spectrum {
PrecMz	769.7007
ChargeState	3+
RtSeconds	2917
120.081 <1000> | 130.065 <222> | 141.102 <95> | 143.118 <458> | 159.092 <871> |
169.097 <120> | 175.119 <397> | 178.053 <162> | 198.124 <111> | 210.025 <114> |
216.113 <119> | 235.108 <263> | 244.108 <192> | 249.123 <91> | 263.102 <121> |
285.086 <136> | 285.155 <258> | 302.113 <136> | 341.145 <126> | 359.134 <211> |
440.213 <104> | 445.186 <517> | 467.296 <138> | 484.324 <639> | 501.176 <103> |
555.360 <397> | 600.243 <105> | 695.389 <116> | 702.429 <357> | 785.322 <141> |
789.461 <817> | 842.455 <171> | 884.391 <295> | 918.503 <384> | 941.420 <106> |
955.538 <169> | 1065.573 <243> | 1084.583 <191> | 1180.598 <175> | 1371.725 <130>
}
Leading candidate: (cam)-INC(cam)PENVGWDFESFAPLVR
Conf.: favoured, 70%
Fragment matches: 175.119 = y1; 484.324 = y4; 555.360 = y5; 702.429 = y6; 789.461 = y7; 918.503 = y8; 1065.573 = y9; 1180.598 = y10; 285.155 = b2; 445.186 = b3; 785.322 = b6; 884.391 = b7; 941.420 = b8; 467.296 = y4-17; 143.118 = a1; 141.102 = internal AP-28; 169.097 = internal AP; 216.113 = internal GW-28; 235.108 = internal SF; 244.108 = internal GW; 263.102 = internal DF; 302.113 = internal WD; 341.145 = internal PEN; 359.134 = internal GWD; 440.213 = internal PENV; 501.176 = internal NC(cam)PE; 120.081 = imm F; 159.092 = imm W

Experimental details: The material is from Macrostomum lignano. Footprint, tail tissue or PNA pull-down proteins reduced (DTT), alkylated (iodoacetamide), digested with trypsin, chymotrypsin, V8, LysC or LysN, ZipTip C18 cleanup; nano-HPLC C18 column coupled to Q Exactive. Recorded for this sample: strain: DV1; material: adhesive footprints. Cleaved with trypsin. The measurements used Q Exactive as the mass spectrometer and HCD for fragmentation.